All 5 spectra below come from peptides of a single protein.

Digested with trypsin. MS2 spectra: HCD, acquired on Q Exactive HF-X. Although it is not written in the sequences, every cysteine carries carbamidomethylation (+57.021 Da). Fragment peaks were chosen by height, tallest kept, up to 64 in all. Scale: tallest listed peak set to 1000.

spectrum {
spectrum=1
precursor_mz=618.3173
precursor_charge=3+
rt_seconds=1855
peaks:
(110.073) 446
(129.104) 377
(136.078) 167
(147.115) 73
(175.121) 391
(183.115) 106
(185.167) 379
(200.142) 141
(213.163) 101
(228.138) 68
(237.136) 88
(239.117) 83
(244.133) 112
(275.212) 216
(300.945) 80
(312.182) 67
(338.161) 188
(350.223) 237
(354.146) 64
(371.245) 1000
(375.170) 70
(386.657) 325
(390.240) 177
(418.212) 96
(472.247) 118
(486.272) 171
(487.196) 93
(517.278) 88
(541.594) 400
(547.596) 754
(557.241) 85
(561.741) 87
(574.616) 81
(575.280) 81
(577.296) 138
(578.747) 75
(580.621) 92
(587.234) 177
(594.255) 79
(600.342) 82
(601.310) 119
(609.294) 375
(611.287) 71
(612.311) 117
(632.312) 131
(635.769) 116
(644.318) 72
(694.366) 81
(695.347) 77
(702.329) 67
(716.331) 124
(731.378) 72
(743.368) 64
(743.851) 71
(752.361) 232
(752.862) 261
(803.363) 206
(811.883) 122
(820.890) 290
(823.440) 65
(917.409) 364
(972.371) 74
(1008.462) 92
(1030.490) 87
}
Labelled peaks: 110.07: imm H, 175.12: y1, 185.17: a2, 200.14: internal-IN-CO, 213.16: b2, 228.14: internal-IN, 237.14: internal-VH, 239.12: internal-HT, 350.22: b3, 354.15: internal-HTD, 371.25: y3, 486.27: y4, 517.28: b9-NH3^2, 547.60: y14^3, 580.62: y15^3, 612.31: precursor-H2O^3, 644.32: y11^2, 695.35: b6, 716.33: y6, 743.85: y13-NH3^2, 752.36: y13^2, 752.86: y13^2 13C, 803.36: y7, 811.88: y14-H2O^2, 820.89: y14^2, 823.44: b7, 917.41: y8, 1030.49: y9
Rank 1: IVHTDEKINSDDDPVR
Assignment confidence: near certain, 99%

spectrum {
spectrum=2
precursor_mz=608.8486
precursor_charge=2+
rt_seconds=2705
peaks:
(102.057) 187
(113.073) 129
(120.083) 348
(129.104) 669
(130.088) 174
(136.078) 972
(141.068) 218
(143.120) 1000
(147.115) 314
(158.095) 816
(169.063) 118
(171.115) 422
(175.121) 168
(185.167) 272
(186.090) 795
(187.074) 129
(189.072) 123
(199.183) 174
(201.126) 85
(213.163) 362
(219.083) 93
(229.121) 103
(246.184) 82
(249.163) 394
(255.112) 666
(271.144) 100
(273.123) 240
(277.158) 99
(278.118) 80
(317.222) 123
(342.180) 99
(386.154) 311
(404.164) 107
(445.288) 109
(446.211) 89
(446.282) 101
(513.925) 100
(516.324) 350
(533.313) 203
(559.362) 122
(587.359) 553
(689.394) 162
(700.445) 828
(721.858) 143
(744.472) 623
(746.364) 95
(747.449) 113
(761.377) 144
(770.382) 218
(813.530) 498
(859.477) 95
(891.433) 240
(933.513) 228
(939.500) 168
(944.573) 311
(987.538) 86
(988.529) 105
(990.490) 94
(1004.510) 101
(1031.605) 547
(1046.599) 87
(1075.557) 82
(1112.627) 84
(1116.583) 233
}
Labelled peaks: 129.10: y1-H2O, 130.09: y1-NH3, 143.12: internal-AV-CO, 147.12: y1, 158.10: a2, 169.06: b2-NH3, 171.12: internal-AV, 186.09: b2, 219.08: internal-SM, 246.18: y2, 255.11: b3-H2O, 271.14: internal-AAQ, 273.12: b3, 317.22: y3, 342.18: internal-AAQA, 386.15: b4-H2O, 404.16: b4, 445.29: y4, 516.32: y5, 587.36: y6, 700.45: y7, 813.53: y8, 944.57: y9, 1031.61: y10
Rank 1: NASMILAAQAVK
Assignment confidence: near certain, 99%

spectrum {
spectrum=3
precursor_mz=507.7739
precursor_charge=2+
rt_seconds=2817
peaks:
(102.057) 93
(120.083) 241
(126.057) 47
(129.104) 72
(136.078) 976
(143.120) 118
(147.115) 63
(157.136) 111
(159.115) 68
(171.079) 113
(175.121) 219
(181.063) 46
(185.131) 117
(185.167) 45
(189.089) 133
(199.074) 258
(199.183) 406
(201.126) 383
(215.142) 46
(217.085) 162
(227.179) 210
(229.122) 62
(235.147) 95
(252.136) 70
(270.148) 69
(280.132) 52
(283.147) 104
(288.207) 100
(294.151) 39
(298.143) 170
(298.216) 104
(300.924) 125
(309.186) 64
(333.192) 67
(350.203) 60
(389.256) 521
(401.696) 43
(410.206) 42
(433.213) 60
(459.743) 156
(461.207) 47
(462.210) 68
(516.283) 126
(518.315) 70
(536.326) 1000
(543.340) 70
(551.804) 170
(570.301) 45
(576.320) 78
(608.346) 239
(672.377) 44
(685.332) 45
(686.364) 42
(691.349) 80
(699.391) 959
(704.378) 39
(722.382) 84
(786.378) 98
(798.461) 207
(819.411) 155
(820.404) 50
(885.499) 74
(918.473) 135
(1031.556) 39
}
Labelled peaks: 102.06: a1, 120.08: imm F, 136.08: imm Y, 175.12: y1, 189.09: a2, 199.07: b2-H2O, 215.14: internal-TI, 217.09: b2, 288.21: y2, 298.14: b3-H2O, 350.20: y5^2, 389.26: y3, 461.21: b4-H2O, 518.32: y4-H2O, 536.33: y4, 699.39: y5, 798.46: y6, 885.50: y7
Rank 1: ESVYFTIR
Assignment confidence: near certain, 99%

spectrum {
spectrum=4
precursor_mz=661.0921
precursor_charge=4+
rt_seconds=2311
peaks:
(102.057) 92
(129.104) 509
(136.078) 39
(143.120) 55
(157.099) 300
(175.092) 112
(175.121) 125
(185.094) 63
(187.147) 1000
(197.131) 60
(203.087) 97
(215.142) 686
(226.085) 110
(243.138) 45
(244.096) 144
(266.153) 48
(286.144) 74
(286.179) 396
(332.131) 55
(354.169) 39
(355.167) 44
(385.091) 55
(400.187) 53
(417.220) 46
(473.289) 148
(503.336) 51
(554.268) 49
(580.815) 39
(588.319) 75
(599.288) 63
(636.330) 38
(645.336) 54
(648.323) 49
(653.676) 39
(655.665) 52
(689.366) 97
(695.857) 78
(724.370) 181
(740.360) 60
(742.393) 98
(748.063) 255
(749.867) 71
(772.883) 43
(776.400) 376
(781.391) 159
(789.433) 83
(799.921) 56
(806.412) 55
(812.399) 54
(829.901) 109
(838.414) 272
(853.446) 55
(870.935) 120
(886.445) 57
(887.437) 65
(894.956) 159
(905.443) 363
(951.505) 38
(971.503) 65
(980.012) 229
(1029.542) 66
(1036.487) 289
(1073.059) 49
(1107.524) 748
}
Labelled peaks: 102.06: imm E, 129.10: a2, 157.10: b2, 175.12: y1, 286.14: b3, 400.19: b4, 503.34: y4, 580.82: y10^2, 636.33: y11-H2O^2, 645.34: y11^2, 653.68: y18^3, 695.86: y12^2, 724.37: y13^2, 740.36: b8, 748.06: y21^3, 772.88: y14-NH3^2, 781.39: y14^2, 789.43: y7, 829.90: y15-NH3^2, 838.41: y15^2, 853.45: b9, 886.45: y16-NH3^2, 894.96: y16^2, 951.51: y17^2, 971.50: y18-NH3^2, 980.01: y18^2, 1029.54: y19^2, 1073.06: y20^2
Rank 1: GVENPSVGLLNNGTEENKGNDVTKR
Assignment confidence: near certain, 99%
Looks chimeric with: TIAMESTDGLQR, charge 2, m/z 661.33; its peaks: 215.14: b2, 286.18: b3, 417.22: b4, 473.29: y4, 588.32: y5, 689.37: y6, 776.40: y7, 905.44: y8, 1036.49: y9, 1107.52: y10

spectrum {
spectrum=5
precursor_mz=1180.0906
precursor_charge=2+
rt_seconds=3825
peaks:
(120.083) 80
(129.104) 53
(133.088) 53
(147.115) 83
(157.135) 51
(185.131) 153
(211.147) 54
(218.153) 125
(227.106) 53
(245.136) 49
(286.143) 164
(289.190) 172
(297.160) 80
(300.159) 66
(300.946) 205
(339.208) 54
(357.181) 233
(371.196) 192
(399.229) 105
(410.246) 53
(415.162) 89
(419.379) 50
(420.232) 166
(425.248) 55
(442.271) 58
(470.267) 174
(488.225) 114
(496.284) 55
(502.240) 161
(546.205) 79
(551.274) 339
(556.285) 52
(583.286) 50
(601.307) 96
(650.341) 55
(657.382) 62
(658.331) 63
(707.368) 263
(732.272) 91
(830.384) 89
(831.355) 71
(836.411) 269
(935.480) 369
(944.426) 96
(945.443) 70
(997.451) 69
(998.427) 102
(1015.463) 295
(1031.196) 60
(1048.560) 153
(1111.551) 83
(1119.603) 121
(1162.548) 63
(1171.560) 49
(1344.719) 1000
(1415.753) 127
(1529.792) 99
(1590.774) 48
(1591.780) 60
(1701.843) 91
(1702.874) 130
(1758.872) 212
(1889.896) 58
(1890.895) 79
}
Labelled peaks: 129.10: y1-H2O, 147.12: y1, 157.14: a2, 185.13: b2, 218.15: y2, 286.14: internal-AVD, 289.19: y3, 297.16: internal-APQ, 357.18: internal-AVDA, 399.23: b4, 410.25: internal-PQAI, 420.23: y4, 442.27: a5, 470.27: b5, 551.27: y5, 601.31: b6, 650.34: y6, 658.33: b7, 707.37: y7, 830.38: b9, 836.41: y8, 935.48: y9, 944.43: b10, 997.45: b11-H2O, 998.43: b11-NH3, 1015.46: b11, 1048.56: y10, 1119.60: y11, 1344.72: y13, 1415.75: y14, 1529.79: y15, 1701.84: y17, 1758.87: y18, 1889.90: y19, 1890.90: y19 13C
Rank 1: IAVDAMGGDNAPQAIVEGVMMAAK
Assignment confidence: near certain, 99%

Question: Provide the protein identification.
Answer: Phosphate acyltransferase (plsX, A0AAW9K0L1, Carnobacterium maltaromaticum).

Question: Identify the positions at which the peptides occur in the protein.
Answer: IAVDAMGGDNAPQAIVEGVMMAAK (3-26), IVHTDEKINSDDDPVR (54-69), NASMILAAQAVK (76-87), GVENPSVGLLNNGTEENKGNDVTKR (168-192), ESVYFTIR (303-310).

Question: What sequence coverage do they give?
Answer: 85 of the 346 residues, or 25%.